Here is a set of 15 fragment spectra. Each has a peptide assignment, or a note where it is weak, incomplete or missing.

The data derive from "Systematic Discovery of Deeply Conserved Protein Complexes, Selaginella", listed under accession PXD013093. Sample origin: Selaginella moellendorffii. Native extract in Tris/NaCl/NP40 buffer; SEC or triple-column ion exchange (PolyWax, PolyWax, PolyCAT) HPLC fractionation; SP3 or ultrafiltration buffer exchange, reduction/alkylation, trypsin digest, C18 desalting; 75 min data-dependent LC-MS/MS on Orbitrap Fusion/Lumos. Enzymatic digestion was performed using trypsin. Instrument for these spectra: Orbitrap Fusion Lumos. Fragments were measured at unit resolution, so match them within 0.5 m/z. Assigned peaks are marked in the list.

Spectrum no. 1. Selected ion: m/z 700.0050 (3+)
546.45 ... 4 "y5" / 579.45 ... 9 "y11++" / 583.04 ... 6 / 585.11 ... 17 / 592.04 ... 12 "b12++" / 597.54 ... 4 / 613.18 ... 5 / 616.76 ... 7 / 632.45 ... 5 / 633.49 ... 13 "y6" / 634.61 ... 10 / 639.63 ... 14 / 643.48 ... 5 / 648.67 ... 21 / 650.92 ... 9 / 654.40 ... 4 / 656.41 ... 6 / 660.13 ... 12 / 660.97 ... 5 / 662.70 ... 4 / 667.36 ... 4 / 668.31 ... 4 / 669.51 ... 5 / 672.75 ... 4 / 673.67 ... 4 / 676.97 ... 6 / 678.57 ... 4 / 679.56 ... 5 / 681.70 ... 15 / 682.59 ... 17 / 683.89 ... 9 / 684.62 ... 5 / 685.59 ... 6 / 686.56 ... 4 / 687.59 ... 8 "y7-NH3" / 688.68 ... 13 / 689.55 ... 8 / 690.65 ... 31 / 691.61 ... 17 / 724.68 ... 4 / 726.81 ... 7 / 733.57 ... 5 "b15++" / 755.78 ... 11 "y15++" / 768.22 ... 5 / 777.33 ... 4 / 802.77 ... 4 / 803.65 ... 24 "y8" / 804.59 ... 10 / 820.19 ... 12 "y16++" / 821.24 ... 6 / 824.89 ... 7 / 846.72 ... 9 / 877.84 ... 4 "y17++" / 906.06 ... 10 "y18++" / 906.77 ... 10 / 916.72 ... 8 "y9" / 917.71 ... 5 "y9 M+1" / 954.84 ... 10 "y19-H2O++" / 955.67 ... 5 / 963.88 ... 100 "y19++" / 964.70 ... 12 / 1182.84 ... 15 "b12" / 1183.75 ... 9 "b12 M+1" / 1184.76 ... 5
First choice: TADGDEGGTHQLIVASINN[Deamidated]GK
Confidence: 80%
Alternative assignments: TADGDEGGTHQLIVASIN[Deamidated]NGK 20%
Precursor neutral mass: 2096.993 Da

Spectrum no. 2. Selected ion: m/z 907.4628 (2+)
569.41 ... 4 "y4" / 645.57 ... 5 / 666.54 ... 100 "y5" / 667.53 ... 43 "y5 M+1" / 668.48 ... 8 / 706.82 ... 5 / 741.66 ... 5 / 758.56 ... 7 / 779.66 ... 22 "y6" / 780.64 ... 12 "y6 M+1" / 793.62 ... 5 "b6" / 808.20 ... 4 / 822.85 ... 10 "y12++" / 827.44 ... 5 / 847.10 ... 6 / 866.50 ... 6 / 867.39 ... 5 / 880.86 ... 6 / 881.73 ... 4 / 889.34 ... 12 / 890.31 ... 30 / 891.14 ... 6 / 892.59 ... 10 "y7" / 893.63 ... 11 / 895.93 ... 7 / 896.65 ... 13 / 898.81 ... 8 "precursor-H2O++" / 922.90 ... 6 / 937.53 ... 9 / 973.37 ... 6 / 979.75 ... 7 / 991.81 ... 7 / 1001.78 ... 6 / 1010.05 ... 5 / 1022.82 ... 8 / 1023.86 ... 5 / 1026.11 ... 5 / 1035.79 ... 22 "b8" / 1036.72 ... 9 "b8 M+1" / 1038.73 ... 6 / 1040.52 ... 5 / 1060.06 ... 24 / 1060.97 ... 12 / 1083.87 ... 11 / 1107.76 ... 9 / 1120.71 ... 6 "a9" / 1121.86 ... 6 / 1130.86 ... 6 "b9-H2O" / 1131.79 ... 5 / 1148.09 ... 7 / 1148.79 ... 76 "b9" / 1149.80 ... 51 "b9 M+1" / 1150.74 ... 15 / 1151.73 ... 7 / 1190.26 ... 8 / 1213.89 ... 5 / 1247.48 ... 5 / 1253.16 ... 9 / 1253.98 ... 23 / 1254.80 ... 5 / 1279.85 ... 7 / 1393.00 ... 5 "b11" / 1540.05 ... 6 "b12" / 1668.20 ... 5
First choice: GIFW[Dioxidation]QEEIIPFFQK
Confidence: 85%
Alternative assignments: another sequence or form 15%
Chemical formula: C89H124N18O23
Backbone bonds with an ion: 8 of 13
Precursor neutral mass: 1812.911 Da
Residues the ladder does not order: G1-I2, F3-E6, Q13-K14

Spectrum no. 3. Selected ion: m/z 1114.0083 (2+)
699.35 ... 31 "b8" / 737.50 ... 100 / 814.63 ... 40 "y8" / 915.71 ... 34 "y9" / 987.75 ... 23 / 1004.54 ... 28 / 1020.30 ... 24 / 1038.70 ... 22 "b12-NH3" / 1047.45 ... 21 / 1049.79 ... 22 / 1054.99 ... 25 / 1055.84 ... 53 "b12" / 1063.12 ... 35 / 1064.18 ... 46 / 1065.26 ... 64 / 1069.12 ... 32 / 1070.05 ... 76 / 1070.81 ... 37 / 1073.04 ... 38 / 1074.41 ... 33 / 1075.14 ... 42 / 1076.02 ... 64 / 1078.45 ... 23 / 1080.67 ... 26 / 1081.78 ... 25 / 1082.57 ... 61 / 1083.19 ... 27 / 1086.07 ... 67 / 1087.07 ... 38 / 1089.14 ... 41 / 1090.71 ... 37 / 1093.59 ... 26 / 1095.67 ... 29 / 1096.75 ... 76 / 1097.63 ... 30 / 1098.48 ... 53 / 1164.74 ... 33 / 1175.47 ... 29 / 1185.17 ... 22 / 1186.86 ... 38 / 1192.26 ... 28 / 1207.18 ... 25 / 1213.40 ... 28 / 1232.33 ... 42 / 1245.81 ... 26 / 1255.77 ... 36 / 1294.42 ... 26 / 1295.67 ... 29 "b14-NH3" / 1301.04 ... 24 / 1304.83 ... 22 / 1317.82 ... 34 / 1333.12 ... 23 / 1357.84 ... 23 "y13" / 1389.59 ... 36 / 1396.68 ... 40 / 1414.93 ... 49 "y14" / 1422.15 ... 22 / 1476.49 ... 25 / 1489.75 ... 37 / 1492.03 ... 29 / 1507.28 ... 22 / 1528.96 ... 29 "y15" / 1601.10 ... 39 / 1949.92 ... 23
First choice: GQQAN[Deamidated]GAANGNAEQTPAAEAMPK
Confidence: 40%
Alternative assignments: GQQANGAAN[Deamidated]GNAEQTPAAEAMPK 10%; another sequence or form 50%
Precursor neutral mass: 2226.002 Da

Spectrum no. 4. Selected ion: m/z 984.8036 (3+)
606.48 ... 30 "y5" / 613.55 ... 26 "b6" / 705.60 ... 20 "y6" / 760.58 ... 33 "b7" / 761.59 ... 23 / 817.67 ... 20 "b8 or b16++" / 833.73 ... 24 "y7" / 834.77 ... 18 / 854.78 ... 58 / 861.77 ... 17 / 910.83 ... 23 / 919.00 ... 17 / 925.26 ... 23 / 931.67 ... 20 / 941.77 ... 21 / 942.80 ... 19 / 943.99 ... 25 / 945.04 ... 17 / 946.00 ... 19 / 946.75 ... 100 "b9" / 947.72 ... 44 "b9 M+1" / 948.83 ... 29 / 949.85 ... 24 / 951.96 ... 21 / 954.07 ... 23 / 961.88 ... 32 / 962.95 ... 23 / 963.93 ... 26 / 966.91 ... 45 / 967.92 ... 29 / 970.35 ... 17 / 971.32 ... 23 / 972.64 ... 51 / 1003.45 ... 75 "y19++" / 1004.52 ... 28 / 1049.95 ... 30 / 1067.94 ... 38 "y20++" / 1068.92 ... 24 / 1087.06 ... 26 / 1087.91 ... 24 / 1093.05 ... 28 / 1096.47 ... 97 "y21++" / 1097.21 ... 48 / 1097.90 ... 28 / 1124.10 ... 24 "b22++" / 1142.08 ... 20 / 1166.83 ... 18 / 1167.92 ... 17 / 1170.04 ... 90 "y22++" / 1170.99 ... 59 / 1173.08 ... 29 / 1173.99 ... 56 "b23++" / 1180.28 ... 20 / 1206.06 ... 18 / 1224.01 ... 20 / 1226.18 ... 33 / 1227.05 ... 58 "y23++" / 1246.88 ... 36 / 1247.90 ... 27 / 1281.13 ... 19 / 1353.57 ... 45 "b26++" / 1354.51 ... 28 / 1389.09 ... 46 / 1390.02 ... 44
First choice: AAEEVIFGEPEMTTGAAGDLQ[Deamidated]QVTQMAR as its M+1 isotope
Confidence: 45%
Alternative assignments: AAEEVIFGEPEMTTGAAGDLQQ[Deamidated]VTQMAR as its M+1 isotope 30%; another sequence or form 25%
Precursor neutral mass: 2951.389 Da (M+1 peak)

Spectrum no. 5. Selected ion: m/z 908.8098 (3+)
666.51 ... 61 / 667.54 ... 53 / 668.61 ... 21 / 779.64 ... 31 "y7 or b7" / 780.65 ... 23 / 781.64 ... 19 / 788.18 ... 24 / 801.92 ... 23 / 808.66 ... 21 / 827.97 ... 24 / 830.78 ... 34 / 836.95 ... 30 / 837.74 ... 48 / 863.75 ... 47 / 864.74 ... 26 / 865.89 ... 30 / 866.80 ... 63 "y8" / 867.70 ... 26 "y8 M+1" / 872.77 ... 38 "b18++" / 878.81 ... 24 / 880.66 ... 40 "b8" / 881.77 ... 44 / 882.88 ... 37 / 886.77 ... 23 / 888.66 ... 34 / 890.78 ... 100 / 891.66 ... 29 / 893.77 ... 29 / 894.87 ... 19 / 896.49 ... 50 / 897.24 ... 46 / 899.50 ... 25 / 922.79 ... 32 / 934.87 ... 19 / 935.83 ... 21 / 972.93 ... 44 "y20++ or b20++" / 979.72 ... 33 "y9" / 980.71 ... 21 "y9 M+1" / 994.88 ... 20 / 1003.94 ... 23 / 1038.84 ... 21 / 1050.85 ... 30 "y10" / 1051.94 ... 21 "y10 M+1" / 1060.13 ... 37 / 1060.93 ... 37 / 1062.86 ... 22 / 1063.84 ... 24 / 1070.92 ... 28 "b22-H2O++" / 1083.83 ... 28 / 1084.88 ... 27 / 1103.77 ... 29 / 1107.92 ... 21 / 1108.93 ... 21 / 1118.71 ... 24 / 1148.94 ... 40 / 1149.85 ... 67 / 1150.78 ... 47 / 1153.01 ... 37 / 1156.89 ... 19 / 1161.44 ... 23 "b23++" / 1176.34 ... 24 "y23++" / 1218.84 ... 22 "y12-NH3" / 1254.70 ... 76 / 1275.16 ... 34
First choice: NSAVFLM[Oxidation]TPPSTGPANAAISTLYAALK as its M+2 isotope
Confidence: 20%
Alternative assignments: NSAVFLM[Oxidation]TPPSTGPAN[Deamidated]AAISTLYAALK as its M+1 isotope 15%; N[Deamidated]SAVFLM[Oxidation]TPPSTGPANAAISTLYAALK as its M+1 isotope 15%; another sequence or form 50%
Precursor neutral mass: 2723.408 Da (M+2 peak)

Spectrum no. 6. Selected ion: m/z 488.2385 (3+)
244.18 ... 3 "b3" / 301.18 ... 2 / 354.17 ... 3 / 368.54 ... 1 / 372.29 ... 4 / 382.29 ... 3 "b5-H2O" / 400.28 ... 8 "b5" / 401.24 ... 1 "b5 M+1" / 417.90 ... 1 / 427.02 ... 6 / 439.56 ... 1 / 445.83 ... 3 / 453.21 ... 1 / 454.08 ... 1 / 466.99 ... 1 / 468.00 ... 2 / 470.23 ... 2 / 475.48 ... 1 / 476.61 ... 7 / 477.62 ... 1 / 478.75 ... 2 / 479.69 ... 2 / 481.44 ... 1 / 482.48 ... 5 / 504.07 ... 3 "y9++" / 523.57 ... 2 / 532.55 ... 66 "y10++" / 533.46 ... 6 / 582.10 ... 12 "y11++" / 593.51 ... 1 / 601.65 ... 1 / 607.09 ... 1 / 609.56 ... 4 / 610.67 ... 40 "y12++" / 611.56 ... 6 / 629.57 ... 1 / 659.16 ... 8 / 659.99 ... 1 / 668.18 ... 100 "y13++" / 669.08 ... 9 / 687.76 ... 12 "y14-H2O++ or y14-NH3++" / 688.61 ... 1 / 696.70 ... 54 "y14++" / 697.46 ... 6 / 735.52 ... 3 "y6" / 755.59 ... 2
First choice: AGN[Deamidated]GVGTAVSDEKEK
Confidence: 98%
Chemical formula: C59H99N17O26
Backbone bonds with an ion: 7 of 14
Precursor neutral mass: 1461.694 Da
Residues the ladder does not order: T7-V9, S10-K15

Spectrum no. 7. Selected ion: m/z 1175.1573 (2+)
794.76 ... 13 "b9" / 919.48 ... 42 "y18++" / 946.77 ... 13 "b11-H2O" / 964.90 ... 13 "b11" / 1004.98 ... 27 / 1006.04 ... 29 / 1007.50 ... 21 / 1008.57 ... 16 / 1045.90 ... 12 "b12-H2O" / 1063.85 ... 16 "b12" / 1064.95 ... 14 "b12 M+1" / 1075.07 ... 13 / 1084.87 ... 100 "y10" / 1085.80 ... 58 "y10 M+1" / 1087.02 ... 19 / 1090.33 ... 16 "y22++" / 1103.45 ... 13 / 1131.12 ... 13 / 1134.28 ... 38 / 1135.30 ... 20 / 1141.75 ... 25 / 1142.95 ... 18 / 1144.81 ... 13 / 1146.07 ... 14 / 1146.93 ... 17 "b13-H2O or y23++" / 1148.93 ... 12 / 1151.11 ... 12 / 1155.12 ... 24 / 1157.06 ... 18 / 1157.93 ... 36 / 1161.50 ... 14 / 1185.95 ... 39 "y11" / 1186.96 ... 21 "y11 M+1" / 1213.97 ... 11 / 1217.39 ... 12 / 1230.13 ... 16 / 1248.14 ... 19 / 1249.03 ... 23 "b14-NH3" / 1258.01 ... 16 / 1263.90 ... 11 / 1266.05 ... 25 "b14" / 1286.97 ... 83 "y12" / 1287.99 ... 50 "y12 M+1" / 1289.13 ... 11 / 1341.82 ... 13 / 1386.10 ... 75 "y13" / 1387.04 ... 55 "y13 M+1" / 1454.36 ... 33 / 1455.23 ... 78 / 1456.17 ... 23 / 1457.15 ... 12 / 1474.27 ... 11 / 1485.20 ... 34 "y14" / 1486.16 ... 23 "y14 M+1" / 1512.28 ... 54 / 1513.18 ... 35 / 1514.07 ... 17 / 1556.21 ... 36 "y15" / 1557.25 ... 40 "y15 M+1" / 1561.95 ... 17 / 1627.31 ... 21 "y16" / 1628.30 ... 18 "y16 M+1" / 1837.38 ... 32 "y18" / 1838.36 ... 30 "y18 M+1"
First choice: GIGN[Deamidated]GLPLAAVVTTPEIASVLAER
Confidence: 60%
Alternative assignments: another sequence or form 40%
Precursor neutral mass: 2348.300 Da

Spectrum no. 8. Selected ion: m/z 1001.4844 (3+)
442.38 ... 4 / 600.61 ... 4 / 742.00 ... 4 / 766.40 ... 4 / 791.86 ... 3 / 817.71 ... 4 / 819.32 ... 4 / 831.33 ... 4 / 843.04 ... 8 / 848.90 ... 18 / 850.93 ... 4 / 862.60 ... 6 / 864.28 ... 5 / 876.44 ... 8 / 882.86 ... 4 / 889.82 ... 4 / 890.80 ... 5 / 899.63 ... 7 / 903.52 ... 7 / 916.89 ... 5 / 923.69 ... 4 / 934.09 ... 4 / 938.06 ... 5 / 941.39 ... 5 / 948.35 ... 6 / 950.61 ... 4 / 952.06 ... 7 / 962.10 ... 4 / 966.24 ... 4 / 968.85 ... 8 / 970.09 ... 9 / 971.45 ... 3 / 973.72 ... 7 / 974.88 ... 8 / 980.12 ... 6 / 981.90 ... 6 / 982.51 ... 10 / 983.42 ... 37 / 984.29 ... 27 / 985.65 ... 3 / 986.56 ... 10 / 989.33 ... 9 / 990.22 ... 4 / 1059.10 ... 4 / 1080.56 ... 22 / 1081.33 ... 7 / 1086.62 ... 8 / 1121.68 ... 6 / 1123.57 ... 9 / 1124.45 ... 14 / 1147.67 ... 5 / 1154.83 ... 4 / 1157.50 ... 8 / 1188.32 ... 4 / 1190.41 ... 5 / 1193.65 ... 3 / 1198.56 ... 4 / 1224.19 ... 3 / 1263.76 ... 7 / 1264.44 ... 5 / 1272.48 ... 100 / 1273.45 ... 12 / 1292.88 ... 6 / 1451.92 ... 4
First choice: no reliable match
Precursor neutral mass: 3001.431 Da

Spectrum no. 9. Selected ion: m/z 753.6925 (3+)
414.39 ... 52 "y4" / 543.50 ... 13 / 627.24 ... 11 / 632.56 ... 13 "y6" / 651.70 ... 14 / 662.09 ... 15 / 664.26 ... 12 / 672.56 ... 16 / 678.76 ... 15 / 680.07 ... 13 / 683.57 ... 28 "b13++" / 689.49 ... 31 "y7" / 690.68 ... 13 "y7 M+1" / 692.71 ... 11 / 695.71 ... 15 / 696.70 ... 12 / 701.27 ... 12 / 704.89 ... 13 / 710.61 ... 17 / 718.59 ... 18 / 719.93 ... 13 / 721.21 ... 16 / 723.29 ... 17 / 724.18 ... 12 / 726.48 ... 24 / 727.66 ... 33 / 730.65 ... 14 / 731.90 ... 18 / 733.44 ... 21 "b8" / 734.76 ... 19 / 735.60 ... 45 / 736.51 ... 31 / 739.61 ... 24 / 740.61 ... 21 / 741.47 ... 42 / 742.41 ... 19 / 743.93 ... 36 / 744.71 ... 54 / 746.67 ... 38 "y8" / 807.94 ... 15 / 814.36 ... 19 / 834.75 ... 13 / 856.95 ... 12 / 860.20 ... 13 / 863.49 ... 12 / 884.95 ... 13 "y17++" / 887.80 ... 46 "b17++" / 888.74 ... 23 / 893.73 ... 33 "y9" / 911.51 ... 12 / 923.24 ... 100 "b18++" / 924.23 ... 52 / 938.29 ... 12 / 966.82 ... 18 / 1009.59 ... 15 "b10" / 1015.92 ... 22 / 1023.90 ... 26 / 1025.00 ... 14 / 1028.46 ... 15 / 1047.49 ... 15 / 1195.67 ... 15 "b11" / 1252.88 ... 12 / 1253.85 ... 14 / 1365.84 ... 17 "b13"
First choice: M[Oxidation]AAEADAGEFWGLFGGFAPIGK as its M+1 isotope
Confidence: 90%
Chemical formula: C105H148N24O30S
Backbone bonds with an ion: 10 of 21
Precursor neutral mass: 2258.056 Da (M+1 peak)
Residues the ladder does not order: M1-A5, D6-G8, E9-F10, G12-L13, P19-K22

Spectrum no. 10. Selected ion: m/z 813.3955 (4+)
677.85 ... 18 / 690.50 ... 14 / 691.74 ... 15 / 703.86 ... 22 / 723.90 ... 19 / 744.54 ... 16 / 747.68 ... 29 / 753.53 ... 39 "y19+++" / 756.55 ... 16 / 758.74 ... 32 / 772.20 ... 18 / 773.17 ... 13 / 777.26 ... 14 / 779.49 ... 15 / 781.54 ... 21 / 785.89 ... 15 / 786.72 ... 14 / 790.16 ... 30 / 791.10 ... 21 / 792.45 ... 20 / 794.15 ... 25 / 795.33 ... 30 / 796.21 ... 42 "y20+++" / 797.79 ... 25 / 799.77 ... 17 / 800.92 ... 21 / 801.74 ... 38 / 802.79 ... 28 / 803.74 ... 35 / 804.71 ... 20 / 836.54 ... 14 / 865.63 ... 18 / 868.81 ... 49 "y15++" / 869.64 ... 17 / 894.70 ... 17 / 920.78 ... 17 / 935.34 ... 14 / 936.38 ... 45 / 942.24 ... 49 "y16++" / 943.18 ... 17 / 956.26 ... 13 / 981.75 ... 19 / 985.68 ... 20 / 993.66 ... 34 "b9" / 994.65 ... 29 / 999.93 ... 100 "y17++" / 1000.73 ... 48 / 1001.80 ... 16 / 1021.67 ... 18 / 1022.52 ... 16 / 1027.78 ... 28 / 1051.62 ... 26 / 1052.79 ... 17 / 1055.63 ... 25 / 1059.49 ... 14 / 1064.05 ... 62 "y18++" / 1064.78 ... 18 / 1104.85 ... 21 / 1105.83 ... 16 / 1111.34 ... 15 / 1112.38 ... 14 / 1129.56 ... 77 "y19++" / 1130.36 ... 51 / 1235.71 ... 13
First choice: VAVDHDDIQMQDFIESEFLGEQ[Deamidated]VESIKK
Confidence: 45%
Alternative assignments: VAVDHDDIQMQ[Deamidated]DFIESEFLGEQVESIKK 10%; VAVDHDDIQMQDFIESEFLGEQVESIKK as its M+1 isotope 10%; another sequence or form 35%
Precursor neutral mass: 3249.553 Da

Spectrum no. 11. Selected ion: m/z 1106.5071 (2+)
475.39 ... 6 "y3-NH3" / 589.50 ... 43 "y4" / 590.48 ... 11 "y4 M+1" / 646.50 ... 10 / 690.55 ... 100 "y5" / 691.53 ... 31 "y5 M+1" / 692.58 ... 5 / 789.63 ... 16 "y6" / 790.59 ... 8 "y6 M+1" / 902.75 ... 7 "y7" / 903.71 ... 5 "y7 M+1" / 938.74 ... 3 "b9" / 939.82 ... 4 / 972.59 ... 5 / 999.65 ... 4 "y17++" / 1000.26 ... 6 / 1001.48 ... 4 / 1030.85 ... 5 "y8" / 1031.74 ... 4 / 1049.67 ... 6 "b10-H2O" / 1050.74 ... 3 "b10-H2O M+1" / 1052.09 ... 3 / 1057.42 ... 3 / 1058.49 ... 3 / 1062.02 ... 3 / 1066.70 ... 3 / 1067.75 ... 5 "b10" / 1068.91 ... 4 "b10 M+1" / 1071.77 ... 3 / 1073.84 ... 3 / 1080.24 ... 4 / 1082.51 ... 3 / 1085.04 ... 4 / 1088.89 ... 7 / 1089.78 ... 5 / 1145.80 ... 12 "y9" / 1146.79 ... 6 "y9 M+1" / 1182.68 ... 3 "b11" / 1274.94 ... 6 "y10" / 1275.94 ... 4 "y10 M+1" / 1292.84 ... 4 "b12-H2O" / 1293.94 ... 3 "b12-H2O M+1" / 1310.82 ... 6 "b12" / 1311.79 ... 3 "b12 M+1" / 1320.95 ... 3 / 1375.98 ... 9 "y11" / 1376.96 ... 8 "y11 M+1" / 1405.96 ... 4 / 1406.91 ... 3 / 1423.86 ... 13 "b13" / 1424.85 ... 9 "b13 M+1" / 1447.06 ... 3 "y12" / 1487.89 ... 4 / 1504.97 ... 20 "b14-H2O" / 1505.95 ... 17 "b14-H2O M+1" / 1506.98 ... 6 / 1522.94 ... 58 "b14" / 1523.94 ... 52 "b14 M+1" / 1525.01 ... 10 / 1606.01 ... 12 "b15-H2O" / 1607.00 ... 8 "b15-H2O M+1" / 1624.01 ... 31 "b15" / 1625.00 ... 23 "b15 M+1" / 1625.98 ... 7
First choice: DVYGEDSATEDQLVTPW[Dioxidation]VR
Confidence: 85%
Alternative assignments: another sequence or form 15%
Chemical formula: C95H142N24O37
Backbone bonds with an ion: 10 of 18
Precursor neutral mass: 2211.000 Da
Residues the ladder does not order: D1-V2, Y3-S7, P16-R19

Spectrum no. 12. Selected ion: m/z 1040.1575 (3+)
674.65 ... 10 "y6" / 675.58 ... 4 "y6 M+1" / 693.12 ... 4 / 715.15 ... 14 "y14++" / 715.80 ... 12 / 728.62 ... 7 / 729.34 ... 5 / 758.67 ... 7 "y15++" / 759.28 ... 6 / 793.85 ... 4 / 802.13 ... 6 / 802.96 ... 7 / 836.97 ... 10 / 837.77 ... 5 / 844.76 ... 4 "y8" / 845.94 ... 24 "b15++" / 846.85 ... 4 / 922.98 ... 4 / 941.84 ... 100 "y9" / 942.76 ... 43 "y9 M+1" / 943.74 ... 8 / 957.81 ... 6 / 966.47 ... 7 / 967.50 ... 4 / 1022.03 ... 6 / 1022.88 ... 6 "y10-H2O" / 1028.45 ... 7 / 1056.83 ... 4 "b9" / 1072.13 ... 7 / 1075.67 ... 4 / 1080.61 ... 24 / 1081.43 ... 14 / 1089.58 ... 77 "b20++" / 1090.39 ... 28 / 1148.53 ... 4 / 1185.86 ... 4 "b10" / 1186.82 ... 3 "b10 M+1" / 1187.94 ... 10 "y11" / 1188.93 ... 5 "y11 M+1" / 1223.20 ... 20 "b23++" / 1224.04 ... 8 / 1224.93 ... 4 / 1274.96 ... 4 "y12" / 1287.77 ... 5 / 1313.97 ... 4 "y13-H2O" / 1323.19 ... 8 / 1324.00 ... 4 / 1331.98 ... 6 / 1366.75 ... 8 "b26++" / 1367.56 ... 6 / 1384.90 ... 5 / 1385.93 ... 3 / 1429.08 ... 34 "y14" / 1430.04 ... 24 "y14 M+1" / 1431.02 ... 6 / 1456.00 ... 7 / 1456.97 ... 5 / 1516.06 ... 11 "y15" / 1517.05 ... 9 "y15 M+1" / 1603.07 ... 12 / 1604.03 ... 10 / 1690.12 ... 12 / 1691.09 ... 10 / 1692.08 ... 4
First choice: NVENYHAEVEQ[Deamidated]AAFSPGSFVPGIEASPDR
Confidence: 70%
Alternative assignments: another sequence or form 30%
Precursor neutral mass: 3117.451 Da

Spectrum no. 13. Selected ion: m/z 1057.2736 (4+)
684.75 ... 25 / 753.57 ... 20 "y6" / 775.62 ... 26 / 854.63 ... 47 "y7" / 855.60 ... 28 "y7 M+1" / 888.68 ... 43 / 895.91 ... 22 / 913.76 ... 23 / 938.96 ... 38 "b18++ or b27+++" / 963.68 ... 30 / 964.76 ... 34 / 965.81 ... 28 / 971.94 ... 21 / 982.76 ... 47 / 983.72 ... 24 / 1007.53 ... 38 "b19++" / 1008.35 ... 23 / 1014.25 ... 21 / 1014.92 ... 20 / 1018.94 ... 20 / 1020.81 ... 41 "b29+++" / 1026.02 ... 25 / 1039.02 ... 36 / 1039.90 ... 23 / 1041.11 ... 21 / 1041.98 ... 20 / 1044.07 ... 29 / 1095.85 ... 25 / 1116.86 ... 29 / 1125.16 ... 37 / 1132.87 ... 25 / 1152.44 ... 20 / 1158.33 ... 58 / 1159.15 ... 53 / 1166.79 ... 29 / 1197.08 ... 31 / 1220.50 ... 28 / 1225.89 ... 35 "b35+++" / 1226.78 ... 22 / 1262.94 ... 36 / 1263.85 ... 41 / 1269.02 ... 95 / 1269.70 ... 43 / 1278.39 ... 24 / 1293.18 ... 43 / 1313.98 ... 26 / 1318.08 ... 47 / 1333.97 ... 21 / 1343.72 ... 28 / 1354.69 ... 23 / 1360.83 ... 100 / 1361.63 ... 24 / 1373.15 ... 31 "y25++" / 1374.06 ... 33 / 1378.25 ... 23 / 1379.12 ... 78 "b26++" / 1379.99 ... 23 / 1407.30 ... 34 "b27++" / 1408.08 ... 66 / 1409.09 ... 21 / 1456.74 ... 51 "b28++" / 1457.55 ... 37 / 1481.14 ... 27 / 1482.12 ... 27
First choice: SDIPGHVYDVVNALPIN[Deamidated]AHPMTQLTAGVM[Oxidation]ALQTDSEFQK as its M+1 isotope
Confidence: 40%
Alternative assignments: SDIPGHVYDVVN[Deamidated]ALPINAHPMTQLTAGVM[Oxidation]ALQTDSEFQK as its M+1 isotope 40%; another sequence or form 20%
Precursor neutral mass: 4225.065 Da (M+1 peak)

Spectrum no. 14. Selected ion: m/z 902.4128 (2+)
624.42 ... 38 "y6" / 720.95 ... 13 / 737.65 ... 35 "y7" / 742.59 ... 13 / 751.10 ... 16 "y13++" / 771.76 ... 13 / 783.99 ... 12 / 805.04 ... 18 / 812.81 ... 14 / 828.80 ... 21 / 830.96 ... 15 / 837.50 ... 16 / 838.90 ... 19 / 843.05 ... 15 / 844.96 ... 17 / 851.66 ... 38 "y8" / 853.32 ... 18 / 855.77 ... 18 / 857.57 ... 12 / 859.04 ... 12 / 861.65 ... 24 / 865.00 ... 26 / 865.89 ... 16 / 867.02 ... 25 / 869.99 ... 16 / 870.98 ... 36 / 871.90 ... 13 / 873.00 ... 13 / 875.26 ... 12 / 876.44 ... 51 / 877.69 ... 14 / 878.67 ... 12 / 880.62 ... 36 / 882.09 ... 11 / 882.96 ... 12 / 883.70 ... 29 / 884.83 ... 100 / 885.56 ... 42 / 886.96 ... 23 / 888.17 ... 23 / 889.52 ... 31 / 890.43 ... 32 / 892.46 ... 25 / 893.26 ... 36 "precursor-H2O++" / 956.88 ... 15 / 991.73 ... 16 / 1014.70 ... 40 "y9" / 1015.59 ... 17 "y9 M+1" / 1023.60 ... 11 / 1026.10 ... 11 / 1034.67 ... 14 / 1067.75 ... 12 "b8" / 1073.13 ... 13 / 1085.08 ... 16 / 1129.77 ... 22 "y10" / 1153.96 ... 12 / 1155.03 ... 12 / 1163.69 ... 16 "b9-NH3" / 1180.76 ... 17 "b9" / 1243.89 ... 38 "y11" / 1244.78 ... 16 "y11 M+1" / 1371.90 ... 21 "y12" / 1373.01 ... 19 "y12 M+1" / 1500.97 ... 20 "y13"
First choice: LW[Trp->Kynurenin]EQNDYNLGYDAAK
Confidence: 85%
Alternative assignments: another sequence or form 15%
Chemical formula: C80H114N20O28
Backbone bonds with an ion: 8 of 14
Precursor neutral mass: 1802.811 Da
Residues the ladder does not order: L1-W2, G10-K15

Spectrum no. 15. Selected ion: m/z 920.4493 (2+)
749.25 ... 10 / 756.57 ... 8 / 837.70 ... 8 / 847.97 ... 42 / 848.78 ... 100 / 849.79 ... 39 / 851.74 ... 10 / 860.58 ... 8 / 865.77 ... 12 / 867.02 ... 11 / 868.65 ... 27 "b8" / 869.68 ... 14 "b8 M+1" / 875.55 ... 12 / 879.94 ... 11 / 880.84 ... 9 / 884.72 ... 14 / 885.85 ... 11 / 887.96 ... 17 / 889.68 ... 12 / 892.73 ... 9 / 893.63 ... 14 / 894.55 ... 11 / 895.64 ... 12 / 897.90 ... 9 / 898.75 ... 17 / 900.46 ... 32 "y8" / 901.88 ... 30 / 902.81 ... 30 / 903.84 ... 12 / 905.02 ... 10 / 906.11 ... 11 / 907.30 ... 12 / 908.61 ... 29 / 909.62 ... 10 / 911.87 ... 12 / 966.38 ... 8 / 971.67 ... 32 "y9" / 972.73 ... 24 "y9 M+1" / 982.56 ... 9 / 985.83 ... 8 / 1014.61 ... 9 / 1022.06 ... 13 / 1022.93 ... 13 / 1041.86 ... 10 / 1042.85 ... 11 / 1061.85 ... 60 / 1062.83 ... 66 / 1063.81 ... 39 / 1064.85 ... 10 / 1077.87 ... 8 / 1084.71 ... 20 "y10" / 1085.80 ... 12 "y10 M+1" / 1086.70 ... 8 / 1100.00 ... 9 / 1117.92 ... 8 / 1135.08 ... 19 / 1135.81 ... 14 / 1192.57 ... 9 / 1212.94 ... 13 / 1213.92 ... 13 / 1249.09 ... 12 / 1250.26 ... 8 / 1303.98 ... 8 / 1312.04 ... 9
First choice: SPDEVVQIATDM[Oxidation]VGYAK as its M+1 isotope
Confidence: 30%
Alternative assignments: another sequence or form 70%
Precursor neutral mass: 1838.884 Da (M+1 peak)